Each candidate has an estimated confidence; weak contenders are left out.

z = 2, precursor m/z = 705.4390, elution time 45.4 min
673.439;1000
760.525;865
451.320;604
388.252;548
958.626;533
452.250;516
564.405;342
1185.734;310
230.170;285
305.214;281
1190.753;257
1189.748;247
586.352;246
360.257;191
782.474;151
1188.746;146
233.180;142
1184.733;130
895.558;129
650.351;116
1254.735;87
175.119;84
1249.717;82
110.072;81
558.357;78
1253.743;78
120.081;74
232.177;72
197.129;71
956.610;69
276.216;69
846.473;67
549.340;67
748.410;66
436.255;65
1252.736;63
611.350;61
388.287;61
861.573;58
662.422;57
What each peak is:
451.320  y1 +K(tmtpro)
564.405  y2 +I
760.525  y4 +PV
861.573  y5 +T
958.626  y6 +P
452.250  b1 +(tmtpro)-M(ox)
650.351  b3 +PT
846.473  b5 +PV
586.352  b3-CH4SO
782.474  b5-CH4SO
895.558  b6-CH4SO
673.439  parent-CH4SO^2+
305.214  tag ion
Call: (tmtpro)-M(ox)PTPVIK(tmtpro) (0.99)
Chemical formula: C52[13C]14H114N10[15N]4O16S
Precursor error: +1.8 ppm
Intensity explained: 58%
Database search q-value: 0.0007
Protein: Fumarate hydratase, mitochondrial (FH, P07954)
Residues: 88-94
Observed mass: 1408.863 Da

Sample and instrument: Experimental condition: organism: Homo sapiens; influenza A virus; strain: A549; material: cells; fraction: F14. The proteins had been digested by trypsin. Tandem mass spectra were obtained by HCD.